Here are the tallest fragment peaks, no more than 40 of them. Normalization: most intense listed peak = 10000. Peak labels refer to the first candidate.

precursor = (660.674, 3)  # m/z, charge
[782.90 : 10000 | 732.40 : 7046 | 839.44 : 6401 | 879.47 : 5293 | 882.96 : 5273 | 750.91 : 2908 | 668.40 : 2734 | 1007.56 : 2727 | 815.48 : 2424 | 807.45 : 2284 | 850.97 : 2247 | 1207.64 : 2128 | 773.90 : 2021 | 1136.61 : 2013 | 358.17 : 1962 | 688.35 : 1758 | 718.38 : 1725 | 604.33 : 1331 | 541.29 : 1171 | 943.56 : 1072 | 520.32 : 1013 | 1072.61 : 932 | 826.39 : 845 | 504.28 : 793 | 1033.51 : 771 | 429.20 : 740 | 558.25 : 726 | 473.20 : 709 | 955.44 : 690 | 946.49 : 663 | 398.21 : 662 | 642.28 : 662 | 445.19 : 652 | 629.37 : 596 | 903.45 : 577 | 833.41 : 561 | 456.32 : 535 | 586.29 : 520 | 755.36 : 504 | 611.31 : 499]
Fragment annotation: b5-H2O (398.21) | int. EDLA (429.20) | int. SIED (445.19) | y4-CH4SO (456.32) | y8++ (504.28) | y4 (520.32) | int. PDM(ox)II (586.29) | y10++ (604.33) | b7-H2O (642.28) | y6-CH4SO (668.40) | y12++ (718.38) | y6 (732.40) | y13-CH4SO++ (750.91) | b8-H2O (755.36) | y13-H2O++ (773.90) | y13++ (782.90) | b9-H2O (826.39) | y14++ (839.44) | y15-CH4SO++ (850.97) | y7 (879.47) | y15++ (882.96) | y8-CH4SO (943.56) | b10-H2O (955.44) | y8 (1007.56) | y9-CH4SO (1072.61) | y9 (1136.61) | y10 (1207.64)
Peptide: GGTSIEDLAEKFPDM(ox)IIK (99%)
Elemental formula: C87H142N20O30S; Monoisotopic mass: 1978.9921 Da; Matched intensity: 81%; Bond coverage: 10 of 17

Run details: The sample was obtained from Arabidopsis thaliana. Sample details: strain: Col-0; time: 2.5 weeks growth; medium: soil, 16 hour photoperiod. Digestion protease: trypsin. Mass spectrometer used: Q Exactive.